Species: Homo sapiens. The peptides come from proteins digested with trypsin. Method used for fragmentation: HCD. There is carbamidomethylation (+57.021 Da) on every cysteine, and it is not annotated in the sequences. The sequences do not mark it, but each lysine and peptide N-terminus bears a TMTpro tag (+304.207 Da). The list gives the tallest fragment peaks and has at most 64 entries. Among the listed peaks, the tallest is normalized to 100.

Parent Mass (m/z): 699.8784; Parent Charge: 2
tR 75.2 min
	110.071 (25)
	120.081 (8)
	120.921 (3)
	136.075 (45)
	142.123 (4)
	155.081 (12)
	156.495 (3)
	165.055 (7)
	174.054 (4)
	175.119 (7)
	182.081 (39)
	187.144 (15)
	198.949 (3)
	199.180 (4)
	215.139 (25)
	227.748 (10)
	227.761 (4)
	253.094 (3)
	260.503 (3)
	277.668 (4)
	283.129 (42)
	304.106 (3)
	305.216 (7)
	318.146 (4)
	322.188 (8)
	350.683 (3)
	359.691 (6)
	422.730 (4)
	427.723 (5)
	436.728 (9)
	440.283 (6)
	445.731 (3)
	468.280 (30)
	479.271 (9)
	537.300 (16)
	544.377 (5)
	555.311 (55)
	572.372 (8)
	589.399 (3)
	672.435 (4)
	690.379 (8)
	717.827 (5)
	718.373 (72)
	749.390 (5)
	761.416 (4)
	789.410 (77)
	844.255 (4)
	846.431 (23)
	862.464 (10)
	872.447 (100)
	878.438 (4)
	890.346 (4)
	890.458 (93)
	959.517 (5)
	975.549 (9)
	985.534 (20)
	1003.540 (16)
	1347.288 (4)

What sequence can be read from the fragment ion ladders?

The precursor is at m/z 699.8784, its charge is 2+, and its neutral mass is 1397.742 Da.

b ladder as read from the N-terminus, with a proton (1.007) as the base:
b1 468.280: +467.273 = Y with the terminal +304.21
b2 555.311: +87.031 = S
b3 718.373: +163.062 = Y
b4 789.410: +71.037 = A
b5 890.458: +101.048 = T
b6 1003.540: +113.082 = L/I
Gap from the last b ion to MH+ - H2O: 377.20 = residues not identified by this step

The steps fix YSYATL(377.20 Da), where a mass stands for residues that they leave open. Any L could be I.

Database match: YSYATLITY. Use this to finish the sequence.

377.20 Da is ITY, whose residues add up to 377.195.
Calculated mass 1397.740 Da; observed 1397.742 Da.

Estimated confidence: very strong, 99%
Assignments: 182.081 [y(1)], 283.129 [y(2)], 468.280 [b(1)], 555.311 [b(2)], 718.373 [b(3)], 789.410 [b(4)], 890.458 [b(5)], 1003.540 [b(6)], 537.300 [b(2)-H2O], 872.447 [b(5)-H2O], 985.534 [b(6)-H2O], 440.283 [a(1)], 690.379 [a(3)], 761.416 [a(4)], 862.464 [a(5)], 975.549 [a(6)], 187.144 [int TL-CO], 215.139 [int TL], 136.075 [Imm-Y], 305.216 [tag ion]